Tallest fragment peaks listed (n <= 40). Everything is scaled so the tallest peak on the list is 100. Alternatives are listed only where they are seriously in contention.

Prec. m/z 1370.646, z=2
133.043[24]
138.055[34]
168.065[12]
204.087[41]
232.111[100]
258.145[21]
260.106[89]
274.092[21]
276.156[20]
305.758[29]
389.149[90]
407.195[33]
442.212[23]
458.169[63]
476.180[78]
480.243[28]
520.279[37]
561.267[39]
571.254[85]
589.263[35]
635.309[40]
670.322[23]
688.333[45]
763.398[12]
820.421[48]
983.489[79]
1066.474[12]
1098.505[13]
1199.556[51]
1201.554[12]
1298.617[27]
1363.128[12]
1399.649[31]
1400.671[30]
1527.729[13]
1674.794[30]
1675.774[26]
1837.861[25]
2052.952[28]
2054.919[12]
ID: C[+57.0215]VESLVSQYFQTVTDYGKDLMEK
Certainty: firm
Modified residues: carbamidomethylation on C1
Chemical formula: C120H186N28O41S2
Matched intensity: 79%
Bonds covered: 18 of 22
Protein: Apolipoprotein A-II (APOA2, P02652)
Location: 29-51
Taxon: Homo sapiens
Neutral mass: 2739.277 Da
Cleavage: one end was not made by the enzyme
Residues the ladder does not order: C1-V2, S7-Q8, Q11-T12, E22-K23
Annotated peaks: [(276.16, "y2"), (407.20, "y3"), (520.28, "y4"), (635.31, "y5"), (763.40, "y6"), (820.42, "y7"), (983.49, "y8"), (1098.51, "y9"), (1199.56, "y10"), (1298.62, "y11"), (1527.73, "y13"), (1674.79, "y14"), (1837.86, "y15"), (2052.95, "y17"), (260.11, "b2"), (389.15, "b3"), (476.18, "b4"), (589.26, "b5"), (688.33, "b6"), (1066.47, "b9"), (258.15, "y2-18"), (458.17, "b4-18"), (571.25, "b5-18"), (670.32, "b6-18"), (133.04, "a1"), (232.11, "a2"), (561.27, "a5")]

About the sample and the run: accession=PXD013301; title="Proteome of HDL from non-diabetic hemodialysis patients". Sample species: Homo sapiens. Conditions of this sample: material: HDL from plasma; clinical group: healthy control (potential kidney donor). The protease used was trypsin. The mass spectrometer was Q Exactive.